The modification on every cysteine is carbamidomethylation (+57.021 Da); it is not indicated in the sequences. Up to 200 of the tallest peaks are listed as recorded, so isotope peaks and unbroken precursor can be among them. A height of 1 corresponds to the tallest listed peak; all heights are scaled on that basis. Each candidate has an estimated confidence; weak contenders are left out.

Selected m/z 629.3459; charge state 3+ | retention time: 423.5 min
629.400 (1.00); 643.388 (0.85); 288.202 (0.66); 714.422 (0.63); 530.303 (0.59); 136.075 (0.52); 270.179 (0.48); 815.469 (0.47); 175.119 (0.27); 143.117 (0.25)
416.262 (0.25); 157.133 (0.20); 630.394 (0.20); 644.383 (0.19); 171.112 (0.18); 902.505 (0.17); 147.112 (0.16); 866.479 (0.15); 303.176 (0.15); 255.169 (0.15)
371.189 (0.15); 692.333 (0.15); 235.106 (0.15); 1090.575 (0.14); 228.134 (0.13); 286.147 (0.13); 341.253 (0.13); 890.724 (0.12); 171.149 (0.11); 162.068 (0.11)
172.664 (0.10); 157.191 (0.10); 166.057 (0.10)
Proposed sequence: IGVVGAGIEGMSTAINIQR, near certain, 99%
Calculated mass: 1885.0091 Da | Mass error: +3.6 ppm | Matched intensity: 53% | Cleavages seen: 11 of 18 | Source protein: FAD dependent oxidoreductase domain-containing protein (TRIADDRAFT_64116, B3S2T6) | Residues: 26-44 | Order taken from the database: I1-G2, V4-E9, G10-M11
Identified fragments: [(143.12, "a2+"), (171.11, "b2+"), (175.12, "y1+"), (228.13, "internal IN"), (270.18, "b3+"), (286.15, "y2-NH3+"), (303.18, "y2+"), (371.19, "internal AGIE"), (416.26, "y3+"), (530.30, "y4+"), (643.39, "y5+"), (714.42, "y6+"), (815.47, "y7+"), (902.51, "y8+"), (1090.58, "y10+")]

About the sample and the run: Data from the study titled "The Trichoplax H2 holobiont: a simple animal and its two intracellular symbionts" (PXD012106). The origin of the sample is Trichoplax sp. H2. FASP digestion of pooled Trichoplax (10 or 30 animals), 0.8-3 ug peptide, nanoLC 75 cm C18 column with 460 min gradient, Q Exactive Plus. Sample conditions: material: whole animals. The protease here was trypsin. Fragmented using HCD.